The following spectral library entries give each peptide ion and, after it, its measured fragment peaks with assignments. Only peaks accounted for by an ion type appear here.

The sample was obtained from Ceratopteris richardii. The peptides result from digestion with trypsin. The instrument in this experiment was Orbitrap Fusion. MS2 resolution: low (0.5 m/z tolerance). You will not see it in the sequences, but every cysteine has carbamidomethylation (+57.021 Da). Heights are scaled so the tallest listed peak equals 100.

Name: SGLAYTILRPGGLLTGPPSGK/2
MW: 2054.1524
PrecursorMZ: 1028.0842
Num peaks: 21
542.07 16 y6+
643.21 16 y7+
756.22 28 y8+
863.84 24 y17++
975.38 100 b9+
976.31 45 b9+ iso1
984.22 22 y20++
1072.20 20 b10+
1080.31 77 y12+
1081.47 56 y12+ iso1
1236.39 33 y13+
1299.36 23 b13+
1349.53 27 y14+
1412.53 28 b14+
1413.61 13 b14+ iso1
1513.60 32 b15+
1514.57 18 b15+ iso1
1563.58 27 y16+
1564.50 15 y16+ iso1
1570.59 29 b16+
1571.56 35 b16+ iso1
Match confidence: 0.99